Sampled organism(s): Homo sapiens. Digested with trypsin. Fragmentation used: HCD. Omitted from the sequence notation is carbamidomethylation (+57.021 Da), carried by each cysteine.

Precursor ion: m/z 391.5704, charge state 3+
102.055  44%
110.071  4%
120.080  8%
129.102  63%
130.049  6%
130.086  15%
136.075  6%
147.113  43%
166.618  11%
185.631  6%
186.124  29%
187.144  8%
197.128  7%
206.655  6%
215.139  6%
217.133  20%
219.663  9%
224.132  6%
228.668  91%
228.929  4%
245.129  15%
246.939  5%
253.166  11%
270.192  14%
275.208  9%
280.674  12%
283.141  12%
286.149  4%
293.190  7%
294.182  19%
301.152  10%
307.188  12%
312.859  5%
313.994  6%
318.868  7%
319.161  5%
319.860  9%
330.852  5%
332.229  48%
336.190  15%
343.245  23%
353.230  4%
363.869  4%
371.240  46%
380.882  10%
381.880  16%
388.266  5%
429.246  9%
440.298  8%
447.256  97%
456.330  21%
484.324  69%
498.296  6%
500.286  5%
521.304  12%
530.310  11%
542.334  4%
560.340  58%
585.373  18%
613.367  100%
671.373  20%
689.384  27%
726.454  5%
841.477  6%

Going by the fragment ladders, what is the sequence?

The precursor's neutral mass is 1171.689 Da, given m/z 391.5704 and charge 3+.

Here is the y series, read from the C-terminus and starting from water plus a proton (19.018):
y1 147.113: +128.095 = K
y2 275.208: +128.095 = K
y3 332.229: +57.021 = G
y4 447.256: +115.027 = D
y5 560.340: +113.084 = L/I
y6 689.384: +129.044 = E
From: last y ion; to: whole peptide (MH+); difference: 483.31 = an unresolved gap

Stepping through the b ions from the N-terminus, beginning from a proton (1.007):
b2 270.192: +269.185 = perhaps L/I + R (order unknown)
b3 371.240: +101.048 = T
b4 484.324: +113.084 = L/I
b5 613.367: +129.043 = E
b6 726.454: +113.087 = L/I
b7 841.477: +115.023 = D
Between the last b ion and the whole peptide (MH+ - H2O): 313.21 = an unresolved gap

From these steps alone: {269.185}TLELDGKK. Each L may be isoleucine.

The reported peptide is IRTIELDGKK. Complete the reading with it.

IR weighs 269.185, for the gap of 269.185.
Total: 1171.692 Da calculated, 1171.689 Da from the precursor.

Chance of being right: 0.99
Fragment ions:
E immonium: 102.055
y1-H2O: 129.102
y1-NH3: 130.086
y1: 147.113
y3²⁺: 166.618
b3²⁺: 186.124
int TI-CO: 187.144
int TI-H2O: 197.128
int TI: 215.139
y4²⁺: 224.132
b2-NH3: 253.166
b2: 270.192
y2: 275.208
y5²⁺: 280.674
int DGK: 301.152
b5²⁺: 307.188
y3: 332.229
y6-H2O²⁺: 336.190
a3: 343.245
b3-H2O: 353.230
b3: 371.240
y4-H2O: 429.246
y4: 447.256
a4: 456.330
b4: 484.324
int RTIE: 500.286
y9-H2O²⁺: 521.304
y9²⁺: 530.310
y5-H2O: 542.334
y5: 560.340
a5: 585.373
b5: 613.367
y6-H2O: 671.373
y6: 689.384
b6: 726.454
b7: 841.477